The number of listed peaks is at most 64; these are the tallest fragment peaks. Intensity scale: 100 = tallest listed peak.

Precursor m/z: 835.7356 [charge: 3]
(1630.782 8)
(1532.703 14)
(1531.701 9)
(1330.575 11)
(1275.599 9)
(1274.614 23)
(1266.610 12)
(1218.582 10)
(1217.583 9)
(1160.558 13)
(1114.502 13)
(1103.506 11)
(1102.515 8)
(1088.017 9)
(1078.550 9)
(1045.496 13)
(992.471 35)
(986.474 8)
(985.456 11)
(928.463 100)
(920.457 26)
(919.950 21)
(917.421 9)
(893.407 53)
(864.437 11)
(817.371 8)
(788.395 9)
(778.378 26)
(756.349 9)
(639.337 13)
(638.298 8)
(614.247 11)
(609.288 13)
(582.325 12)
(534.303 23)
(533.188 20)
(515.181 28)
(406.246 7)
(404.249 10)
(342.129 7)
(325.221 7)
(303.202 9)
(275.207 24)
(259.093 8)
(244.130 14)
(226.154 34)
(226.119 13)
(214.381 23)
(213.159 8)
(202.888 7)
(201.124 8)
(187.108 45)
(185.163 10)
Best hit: SVGSGFDPKVEQGPQVDEDQMKK
Confidence in the match: 99%
Chemical formula: C106H169N29O39S | Intensity explained: 64% | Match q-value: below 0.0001 | Taxon: Dreissena polymorpha | Neutral mass: 2504.185 Da | Order not shown by the fragments: S1-V2, G5-D7, P8-K9, E11-Q12, P14-Q15, E18-D19
Marked peaks: [(275.207, "y2 +KK"), (406.246, "y3 +M"), (534.303, "y4 +Q"), (778.378, "y6 +ED"), (893.407, "y7 +D"), (992.471, "y8 +V"), (1217.583, "y10 +PQ"), (609.288, "y10(2+)"), (1274.614, "y11 +G"), (1531.701, "y13 +EQ"), (1630.782, "y14 +V"), (928.463, "y16(2+) +PK"), (1088.017, "y19(2+) +GFD"), (187.108, "b2 +SV"), (244.130, "b3 +G"), (1102.515, "y9-H2O"), (1103.506, "y9-NH3"), (919.950, "y16-NH3(2+)"), (226.119, "b3-H2O"), (226.154, "internal PK"), (325.221, "internal PKV"), (582.325, "internal PKVEQ"), (920.457, "y16-NH3(2+) M+1"), (1218.582, "y10 M+1"), (1532.703, "y13 M+1")]

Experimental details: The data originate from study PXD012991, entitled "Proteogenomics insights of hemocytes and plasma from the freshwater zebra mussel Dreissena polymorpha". Sample organism: Dreissena polymorpha. Digestion was done with trypsin. The measurements were made on Q Exactive.